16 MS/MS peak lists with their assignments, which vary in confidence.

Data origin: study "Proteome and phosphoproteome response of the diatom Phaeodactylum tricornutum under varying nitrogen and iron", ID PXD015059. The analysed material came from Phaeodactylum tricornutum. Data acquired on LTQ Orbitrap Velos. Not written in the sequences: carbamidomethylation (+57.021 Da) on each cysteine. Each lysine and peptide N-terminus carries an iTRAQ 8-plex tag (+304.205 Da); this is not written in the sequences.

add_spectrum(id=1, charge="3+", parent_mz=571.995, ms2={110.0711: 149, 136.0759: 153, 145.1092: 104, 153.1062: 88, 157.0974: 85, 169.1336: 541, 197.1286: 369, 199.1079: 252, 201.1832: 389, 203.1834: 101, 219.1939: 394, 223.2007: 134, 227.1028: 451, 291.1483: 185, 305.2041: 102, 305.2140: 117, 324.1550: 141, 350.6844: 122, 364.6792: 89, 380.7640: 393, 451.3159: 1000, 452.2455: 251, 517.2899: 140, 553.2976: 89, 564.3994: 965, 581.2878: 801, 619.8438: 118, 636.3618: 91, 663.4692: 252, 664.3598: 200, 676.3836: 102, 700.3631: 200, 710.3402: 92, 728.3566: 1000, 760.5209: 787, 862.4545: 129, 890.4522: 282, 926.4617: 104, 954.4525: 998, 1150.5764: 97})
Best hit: M[Oxidation]EFPEPVIK
Probability: 99%
Measured neutral mass: 1712.963 Da
Explained peaks:
mz,ion
169.1336,int. PV-CO
197.1286,int. PV
199.1079,int. PE-CO
227.1028,int. PE
305.2140,tag ion
324.1550,int. PEP
380.7640,y4^2+
451.3159,y1
452.2455,b1
517.2899,b2-CH4SO
553.2976,a2
564.3994,y2
581.2878,b2
663.4692,y3
664.3598,b3-CH4SO
700.3631,a3
710.3402,b3-H2O
728.3566,b3
760.5209,y4
890.4522,b5-CH4SO
926.4617,a5
954.4525,b5
1150.5764,b7

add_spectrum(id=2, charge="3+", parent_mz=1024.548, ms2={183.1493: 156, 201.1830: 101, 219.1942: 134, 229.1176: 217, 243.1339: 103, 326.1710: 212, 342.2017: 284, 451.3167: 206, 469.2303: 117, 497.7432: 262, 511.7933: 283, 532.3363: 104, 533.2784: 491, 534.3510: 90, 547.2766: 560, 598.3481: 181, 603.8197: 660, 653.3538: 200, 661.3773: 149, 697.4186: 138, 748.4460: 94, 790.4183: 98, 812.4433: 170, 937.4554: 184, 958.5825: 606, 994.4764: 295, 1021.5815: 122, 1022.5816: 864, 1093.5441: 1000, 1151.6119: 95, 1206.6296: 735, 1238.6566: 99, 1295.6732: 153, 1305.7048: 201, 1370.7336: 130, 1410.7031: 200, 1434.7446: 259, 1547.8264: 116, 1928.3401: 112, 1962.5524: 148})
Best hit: NLEEM[Oxidation]GVIVELLDGSEPIDVM[Oxidation]K with an M+1 precursor
Probability: 99%
Measured neutral mass: 3070.622 Da (M+1 peak)
Explained peaks:
mz,ion
229.1176,int. VE
243.1339,int. LE
326.1710,int. PID
342.2017,int. IVE
451.3167,y1
511.7933,y6^2+
532.3363,b2
534.3510,y2-CH4SO
598.3481,y2
661.3773,b3
697.4186,y3
748.4460,y4-CH4SO
790.4183,b4
812.4433,y4
937.4554,b5
958.5825,y6-CH4SO
994.4764,b6
1022.5816,y6
1093.5441,b7
1151.6119,y7
1206.6296,b8
1238.6566,y8
1295.6732,y9
1305.7048,b9
1370.7336,b10-CH4SO
1410.7031,y10
1434.7446,b10
1547.8264,b11

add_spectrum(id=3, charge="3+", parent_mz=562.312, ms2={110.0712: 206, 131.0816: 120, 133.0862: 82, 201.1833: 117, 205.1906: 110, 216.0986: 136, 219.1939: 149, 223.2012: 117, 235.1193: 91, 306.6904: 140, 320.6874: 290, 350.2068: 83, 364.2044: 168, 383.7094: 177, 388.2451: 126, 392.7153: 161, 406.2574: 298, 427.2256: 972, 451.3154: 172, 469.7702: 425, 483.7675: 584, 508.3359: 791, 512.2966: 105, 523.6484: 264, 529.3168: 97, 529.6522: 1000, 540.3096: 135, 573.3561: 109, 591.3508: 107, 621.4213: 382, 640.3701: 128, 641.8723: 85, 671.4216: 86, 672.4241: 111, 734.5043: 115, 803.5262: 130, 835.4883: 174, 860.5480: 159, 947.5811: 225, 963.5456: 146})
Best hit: TPHSGS[Phospho]LLGK
Probability: 98%
Measured neutral mass: 1683.914 Da
Explained peaks:
mz,ion
110.0712,immonium H
235.1193,int. PH
320.6874,b3^2+
364.2044,b4^2+
383.7094,b5-H2O^2+
392.7153,b5^2+
406.2574,b1
427.2256,b6-H3PO4^2+
451.3154,y1
483.7675,b7-H3PO4^2+
508.3359,y2
529.6522,prec-H3PO4^3+
540.3096,b8-H3PO4^2+
591.3508,y9-H3PO4^2+
621.4213,y3
640.3701,b3
734.5043,y4
803.5262,y5-H3PO4
860.5480,y6-H3PO4
947.5811,y7-H3PO4

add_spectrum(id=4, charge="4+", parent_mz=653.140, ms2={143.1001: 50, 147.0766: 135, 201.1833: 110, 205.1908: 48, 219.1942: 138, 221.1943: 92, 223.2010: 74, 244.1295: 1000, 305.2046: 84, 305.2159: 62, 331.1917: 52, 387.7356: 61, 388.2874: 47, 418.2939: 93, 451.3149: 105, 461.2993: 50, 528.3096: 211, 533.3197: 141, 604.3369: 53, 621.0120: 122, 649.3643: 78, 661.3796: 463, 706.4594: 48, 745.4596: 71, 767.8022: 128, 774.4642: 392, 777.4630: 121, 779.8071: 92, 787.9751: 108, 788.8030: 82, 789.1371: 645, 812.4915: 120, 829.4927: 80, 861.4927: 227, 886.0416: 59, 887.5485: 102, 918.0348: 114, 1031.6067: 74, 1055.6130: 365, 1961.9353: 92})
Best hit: IDQIIM[Oxidation]SKPAGGPKPQ with an M+1 precursor
Probability: 99%
Measured neutral mass: 2608.531 Da (M+1 peak)
Explained peaks:
mz,ion
147.0766,y1
244.1295,y2
305.2159,tag ion
418.2939,b1
528.3096,y8^2+
533.3197,b2
661.3796,b3
774.4642,b4
777.4630,b8^2+
787.9751,y10^2+
789.1371,b14^3+
812.4915,int. PAGGPK
886.0416,y12-CH4SO^2+
887.5485,b5
918.0348,y12^2+
1055.6130,y8

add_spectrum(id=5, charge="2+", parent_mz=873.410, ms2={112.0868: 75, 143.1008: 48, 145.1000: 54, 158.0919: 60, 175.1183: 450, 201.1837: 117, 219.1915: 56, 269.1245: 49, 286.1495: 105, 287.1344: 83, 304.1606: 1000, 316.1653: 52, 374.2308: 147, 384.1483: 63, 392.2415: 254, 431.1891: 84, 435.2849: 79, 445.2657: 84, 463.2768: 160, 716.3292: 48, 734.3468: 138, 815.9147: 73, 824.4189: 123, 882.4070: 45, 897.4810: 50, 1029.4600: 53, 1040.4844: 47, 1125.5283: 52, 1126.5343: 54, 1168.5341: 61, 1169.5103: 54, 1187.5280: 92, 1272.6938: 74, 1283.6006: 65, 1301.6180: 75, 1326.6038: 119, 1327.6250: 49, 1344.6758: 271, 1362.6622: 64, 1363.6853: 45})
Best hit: unidentified
Measured neutral mass: 1744.805 Da

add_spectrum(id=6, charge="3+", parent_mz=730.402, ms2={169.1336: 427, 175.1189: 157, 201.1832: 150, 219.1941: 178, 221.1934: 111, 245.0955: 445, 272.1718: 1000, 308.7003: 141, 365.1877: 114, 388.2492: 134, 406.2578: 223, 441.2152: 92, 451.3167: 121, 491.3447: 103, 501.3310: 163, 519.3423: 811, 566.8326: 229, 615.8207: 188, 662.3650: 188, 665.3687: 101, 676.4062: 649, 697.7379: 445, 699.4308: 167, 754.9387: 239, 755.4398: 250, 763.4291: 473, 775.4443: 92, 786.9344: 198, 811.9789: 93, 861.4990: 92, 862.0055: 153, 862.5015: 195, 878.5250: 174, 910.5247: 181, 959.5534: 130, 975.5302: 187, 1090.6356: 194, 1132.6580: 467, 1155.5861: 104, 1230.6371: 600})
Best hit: unknown
Measured neutral mass: 2188.184 Da

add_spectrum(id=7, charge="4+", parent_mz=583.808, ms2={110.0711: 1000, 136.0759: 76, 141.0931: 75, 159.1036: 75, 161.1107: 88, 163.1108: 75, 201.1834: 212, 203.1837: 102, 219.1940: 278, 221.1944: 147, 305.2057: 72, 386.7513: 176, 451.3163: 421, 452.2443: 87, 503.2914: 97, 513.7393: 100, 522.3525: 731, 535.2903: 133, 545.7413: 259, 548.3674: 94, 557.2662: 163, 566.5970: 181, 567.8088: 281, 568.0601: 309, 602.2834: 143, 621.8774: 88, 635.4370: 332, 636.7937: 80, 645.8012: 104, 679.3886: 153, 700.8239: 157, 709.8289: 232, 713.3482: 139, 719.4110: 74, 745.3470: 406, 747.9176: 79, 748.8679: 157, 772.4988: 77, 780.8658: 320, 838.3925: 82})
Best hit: M[Oxidation]QEEHDISQAAHLAK
Probability: 99%
Measured neutral mass: 2331.203 Da
Explained peaks:
mz,ion
110.0711,immonium H
386.7513,y4^2+
451.3163,y1
452.2443,b1
522.3525,y2
545.7413,b6^2+
566.5970,b12^3+
567.8088,prec-CH4SO^4+
568.0601,prec-CH4SO^4+ isotope
602.2834,b7^2+
621.8774,y9^2+
635.4370,y3
636.7937,b8-H2O^2+
645.8012,b8^2+
679.3886,y10^2+
700.8239,b9-H2O^2+
709.8289,b9^2+
745.3470,b10^2+
747.9176,y11^2+
772.4988,y4
780.8658,b11^2+
838.3925,b4

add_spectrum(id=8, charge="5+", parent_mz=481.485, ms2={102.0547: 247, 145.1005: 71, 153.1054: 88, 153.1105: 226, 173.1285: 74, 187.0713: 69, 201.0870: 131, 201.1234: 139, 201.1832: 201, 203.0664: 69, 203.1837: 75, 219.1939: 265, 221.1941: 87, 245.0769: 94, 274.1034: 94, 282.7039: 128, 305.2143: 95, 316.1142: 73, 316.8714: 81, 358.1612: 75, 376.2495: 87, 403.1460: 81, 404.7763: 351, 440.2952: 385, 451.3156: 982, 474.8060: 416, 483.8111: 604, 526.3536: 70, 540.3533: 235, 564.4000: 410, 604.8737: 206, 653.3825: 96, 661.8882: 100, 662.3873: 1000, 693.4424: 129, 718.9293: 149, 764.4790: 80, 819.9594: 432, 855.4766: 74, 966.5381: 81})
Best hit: AKASIEDLSDAELK with an M+1 precursor
Probability: 99%
Measured neutral mass: 2402.389 Da (M+1 peak)
Explained peaks:
mz,ion
102.0547,immonium E
173.1285,int. SI-CO
187.0713,int. DA
201.0870,int. AE
201.1234,int. SI
203.0664,int. SD
245.0769,int. ED
274.1034,int. SDA
282.7039,y2^2+
305.2143,tag ion
316.1142,int. DAE
358.1612,int. IED
376.2495,b1
403.1460,int. SDAE
404.7763,b2^2+
440.2952,b3^2+
451.3156,y1
474.8060,b4-H2O^2+
483.8111,b4^2+
540.3533,b5^2+
564.4000,y2
604.8737,b6^2+
653.3825,b7-H2O^2+
662.3873,b7^2+
693.4424,y3
718.9293,b8^2+
764.4790,y4
819.9594,b10^2+
855.4766,b11^2+
966.5381,y6

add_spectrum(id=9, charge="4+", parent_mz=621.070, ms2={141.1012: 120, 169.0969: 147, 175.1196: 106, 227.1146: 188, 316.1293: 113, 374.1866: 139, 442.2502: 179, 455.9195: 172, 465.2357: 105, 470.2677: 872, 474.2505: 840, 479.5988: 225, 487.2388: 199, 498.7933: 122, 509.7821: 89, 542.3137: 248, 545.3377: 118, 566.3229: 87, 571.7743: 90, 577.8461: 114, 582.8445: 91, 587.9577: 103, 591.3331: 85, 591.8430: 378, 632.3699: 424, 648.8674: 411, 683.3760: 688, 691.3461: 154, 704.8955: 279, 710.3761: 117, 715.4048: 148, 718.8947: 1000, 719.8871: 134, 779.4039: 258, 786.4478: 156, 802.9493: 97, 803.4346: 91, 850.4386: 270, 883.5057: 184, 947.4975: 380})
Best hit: KSGDSVNS[Phospho]APAM[Oxidation]SSALVR
Probability: 95%
Measured neutral mass: 2480.251 Da
Explained peaks:
mz,ion
141.1012,int. AP-CO
169.0969,int. AP
175.1196,y1
316.1293,int. PAM[Oxidation]
442.2502,y9-CH4SO^2+
474.2505,y9^2+
498.7933,b4^2+
542.3137,b5^2+
545.3377,y5
582.8445,b6-H2O^2+
591.8430,b6^2+
632.3699,y6
648.8674,b7^2+
683.3760,b8-H3PO4^2+
715.4048,y7-CH4SO
718.8947,b9-H3PO4^2+
779.4039,y7
786.4478,y8-CH4SO
802.9493,b11-H3PO4^2+
850.4386,y8
883.5057,y9-CH4SO
947.4975,y9

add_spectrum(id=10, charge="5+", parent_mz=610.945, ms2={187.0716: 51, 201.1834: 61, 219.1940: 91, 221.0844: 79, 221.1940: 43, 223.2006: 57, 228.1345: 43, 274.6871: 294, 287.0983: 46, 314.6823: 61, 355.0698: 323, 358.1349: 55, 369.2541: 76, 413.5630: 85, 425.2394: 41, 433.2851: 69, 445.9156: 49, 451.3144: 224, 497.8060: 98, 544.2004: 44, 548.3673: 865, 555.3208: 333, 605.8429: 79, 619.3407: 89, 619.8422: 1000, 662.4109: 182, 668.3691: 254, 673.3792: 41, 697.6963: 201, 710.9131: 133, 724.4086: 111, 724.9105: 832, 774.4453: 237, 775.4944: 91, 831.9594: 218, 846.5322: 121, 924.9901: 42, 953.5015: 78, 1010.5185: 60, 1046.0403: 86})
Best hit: KQEDEPLVDADGNALALNPK with an M+1 precursor
Probability: 99%
Measured neutral mass: 3049.689 Da (M+1 peak)
Explained peaks:
mz,ion
187.0716,int. DA
228.1345,int. LN
274.6871,y2^2+
287.0983,int. DGN
358.1349,int. ADGN
369.2541,b1^2+
425.2394,int. PLVD
433.2851,b2^2+
451.3144,y1
497.8060,b3^2+
548.3673,y2
555.3208,b4^2+
619.8422,b5^2+
662.4109,y3
668.3691,b6^2+
724.9105,b7^2+
774.4453,b8^2+
775.4944,y4
831.9594,b9^2+
846.5322,y5
924.9901,b11^2+
953.5015,b12^2+
1010.5185,b13^2+
1046.0403,b14^2+

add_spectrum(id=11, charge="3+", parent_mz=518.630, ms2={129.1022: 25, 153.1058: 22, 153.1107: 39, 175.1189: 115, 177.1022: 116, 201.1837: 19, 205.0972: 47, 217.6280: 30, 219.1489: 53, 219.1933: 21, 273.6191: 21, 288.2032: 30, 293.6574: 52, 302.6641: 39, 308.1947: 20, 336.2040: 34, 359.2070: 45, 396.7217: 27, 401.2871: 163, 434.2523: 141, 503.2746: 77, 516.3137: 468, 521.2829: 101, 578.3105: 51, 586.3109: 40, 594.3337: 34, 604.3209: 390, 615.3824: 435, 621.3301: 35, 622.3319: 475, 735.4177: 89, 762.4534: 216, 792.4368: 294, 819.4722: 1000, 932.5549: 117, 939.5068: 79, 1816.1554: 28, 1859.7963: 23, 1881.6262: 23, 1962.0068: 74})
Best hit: no peptide assigned
Measured neutral mass: 1552.868 Da

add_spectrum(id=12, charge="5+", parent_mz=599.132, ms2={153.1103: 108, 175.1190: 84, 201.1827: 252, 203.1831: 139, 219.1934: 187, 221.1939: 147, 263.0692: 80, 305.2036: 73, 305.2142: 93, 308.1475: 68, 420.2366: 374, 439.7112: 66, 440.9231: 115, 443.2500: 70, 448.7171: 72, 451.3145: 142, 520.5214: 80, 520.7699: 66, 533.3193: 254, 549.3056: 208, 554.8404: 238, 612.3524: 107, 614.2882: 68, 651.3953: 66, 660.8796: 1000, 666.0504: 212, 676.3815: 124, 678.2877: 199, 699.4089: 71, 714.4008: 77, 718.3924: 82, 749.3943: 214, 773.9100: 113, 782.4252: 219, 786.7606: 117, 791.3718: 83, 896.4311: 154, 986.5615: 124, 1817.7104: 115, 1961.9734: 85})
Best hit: DITDM[Oxidation]VKQDPDKGPTFVR with an M+1 precursor
Probability: 98%
Measured neutral mass: 2990.624 Da (M+1 peak)
Explained peaks:
mz,ion
175.1190,y1
263.0692,int. DM[Oxidation]
305.2142,tag ion
420.2366,b1
440.9231,y9^3+
533.3193,b2
554.8404,y7^2+
612.3524,y8^2+
660.8796,y9^2+
666.0504,y12^3+
676.3815,y6
714.4008,b7^2+
718.3924,y10^2+
749.3943,b4
773.9100,y11-NH3^2+
782.4252,y11^2+
896.4311,b5

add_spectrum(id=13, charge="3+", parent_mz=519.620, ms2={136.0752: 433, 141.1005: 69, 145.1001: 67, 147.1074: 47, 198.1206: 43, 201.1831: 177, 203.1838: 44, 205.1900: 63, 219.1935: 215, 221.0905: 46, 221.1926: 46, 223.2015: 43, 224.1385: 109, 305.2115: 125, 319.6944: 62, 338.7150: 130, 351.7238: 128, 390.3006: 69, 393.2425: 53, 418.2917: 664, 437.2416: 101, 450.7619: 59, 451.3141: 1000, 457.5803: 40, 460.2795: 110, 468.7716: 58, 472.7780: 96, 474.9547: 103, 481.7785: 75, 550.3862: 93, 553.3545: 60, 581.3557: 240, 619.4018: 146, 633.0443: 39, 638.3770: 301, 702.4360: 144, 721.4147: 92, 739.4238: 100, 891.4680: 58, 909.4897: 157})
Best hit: LYGTTS[Phospho]VK
Probability: 90%
Competing matches: LYGTT[Phospho]SVK (5%)
Measured neutral mass: 1555.838 Da
Explained peaks (first sequence):
mz,ion
136.0752,immonium Y
221.0905,int. YG
305.2115,tag ion
390.3006,a1
418.2917,b1
451.3141,y1
550.3862,y2
581.3557,b2
619.4018,y3-H3PO4
638.3770,b3
721.4147,b4-H2O
739.4238,b4
909.4897,b6-H3PO4

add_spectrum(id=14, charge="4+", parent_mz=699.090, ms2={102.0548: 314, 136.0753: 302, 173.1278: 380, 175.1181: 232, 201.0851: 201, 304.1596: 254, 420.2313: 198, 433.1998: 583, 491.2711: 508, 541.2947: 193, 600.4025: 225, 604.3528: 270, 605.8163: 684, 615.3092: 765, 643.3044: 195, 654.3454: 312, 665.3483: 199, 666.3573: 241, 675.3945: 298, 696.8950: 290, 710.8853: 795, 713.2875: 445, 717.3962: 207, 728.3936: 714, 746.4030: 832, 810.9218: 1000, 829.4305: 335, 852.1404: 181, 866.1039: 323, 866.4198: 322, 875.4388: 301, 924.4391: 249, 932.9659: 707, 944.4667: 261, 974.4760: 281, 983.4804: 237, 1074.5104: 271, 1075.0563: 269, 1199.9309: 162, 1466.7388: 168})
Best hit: no reliable match
Measured neutral mass: 2792.331 Da

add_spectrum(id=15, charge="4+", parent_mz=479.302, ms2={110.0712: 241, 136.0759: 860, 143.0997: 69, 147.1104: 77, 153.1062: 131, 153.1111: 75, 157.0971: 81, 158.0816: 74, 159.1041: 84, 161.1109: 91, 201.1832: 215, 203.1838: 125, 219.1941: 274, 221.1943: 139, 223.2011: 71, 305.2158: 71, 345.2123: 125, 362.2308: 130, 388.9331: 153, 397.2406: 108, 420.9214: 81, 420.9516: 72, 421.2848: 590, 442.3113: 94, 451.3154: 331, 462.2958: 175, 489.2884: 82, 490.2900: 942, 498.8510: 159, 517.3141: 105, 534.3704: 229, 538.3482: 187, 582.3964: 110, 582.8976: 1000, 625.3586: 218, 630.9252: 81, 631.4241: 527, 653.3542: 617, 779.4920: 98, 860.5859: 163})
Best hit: GQYPPALKK
Probability: 99%
Measured neutral mass: 1913.179 Da
Explained peaks:
mz,ion
136.0759,immonium Y
305.2158,tag ion
362.2308,b1
388.9331,y5^3+
421.2848,y6^3+
442.3113,y2^2+
451.3154,y1
462.2958,a2
490.2900,b2
498.8510,y3^2+
534.3704,y4^2+
582.8976,y5^2+
625.3586,a3
631.4241,y6^2+
653.3542,b3

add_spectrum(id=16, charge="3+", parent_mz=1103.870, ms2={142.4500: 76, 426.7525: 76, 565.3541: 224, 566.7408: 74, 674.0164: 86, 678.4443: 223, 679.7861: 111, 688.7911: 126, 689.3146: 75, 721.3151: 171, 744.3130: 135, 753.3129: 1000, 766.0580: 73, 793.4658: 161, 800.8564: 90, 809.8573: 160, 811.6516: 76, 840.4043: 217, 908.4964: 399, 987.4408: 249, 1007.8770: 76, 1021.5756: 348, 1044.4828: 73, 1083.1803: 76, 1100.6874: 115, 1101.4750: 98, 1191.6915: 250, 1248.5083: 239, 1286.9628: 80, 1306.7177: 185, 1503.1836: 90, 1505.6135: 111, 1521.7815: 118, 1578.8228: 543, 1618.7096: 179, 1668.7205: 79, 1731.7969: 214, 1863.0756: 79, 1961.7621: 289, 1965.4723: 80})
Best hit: SM[Oxidation]TEAM[Oxidation]GGM[Oxidation]QELLGSQDGLLDDLNK
Probability: 99%
Measured neutral mass: 3308.588 Da
Explained peaks:
mz,ion
565.3541,y2
678.4443,y3
793.4658,y4
840.4043,b5
908.4964,y5
987.4408,b6
1021.5756,y6
1044.4828,b7
1101.4750,b8
1191.6915,y8
1248.5083,b9
1306.7177,y9
1505.6135,b11
1521.7815,y11
1578.8228,y12
1618.7096,b12
1731.7969,b13